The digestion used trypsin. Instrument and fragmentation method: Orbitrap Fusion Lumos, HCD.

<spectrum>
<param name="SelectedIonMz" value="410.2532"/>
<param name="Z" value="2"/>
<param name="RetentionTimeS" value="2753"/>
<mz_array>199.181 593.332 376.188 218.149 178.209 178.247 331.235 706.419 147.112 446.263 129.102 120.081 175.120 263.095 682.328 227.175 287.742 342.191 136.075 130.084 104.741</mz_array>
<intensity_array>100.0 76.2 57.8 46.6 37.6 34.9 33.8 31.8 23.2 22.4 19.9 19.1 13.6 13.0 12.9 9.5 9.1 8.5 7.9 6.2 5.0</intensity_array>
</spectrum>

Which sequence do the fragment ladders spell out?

Precursor m/z = 410.2532, charge = 2+, neutral mass = 818.492 Da.

y series | from C-terminus | start H2O + H+ (19.018):
y1 147.112: +128.094 = K
y2 218.149: +71.037 = A
y3 331.235: +113.086 = L/I
y4 446.263: +115.028 = D
y5 593.332: +147.069 = F
y6 706.419: +113.087 = L/I
Last y ion to MH+: 113.08 = L/I

Sequence matched: LLFDLAK (theoretical mass 818.490 Da). The masses do not tell L from I, so that choice is not read from the ladders.

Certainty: secure
Peak identities: 120.081 [Imm-F], 129.102 [y1-H2O], 130.084 [y1-NH3], 147.112 [y1], 199.181 [a2], 218.149 [y2], 227.175 [b2], 331.235 [y3], 376.188 [LFD internal], 446.263 [y4], 593.332 [y5], 706.419 [y6]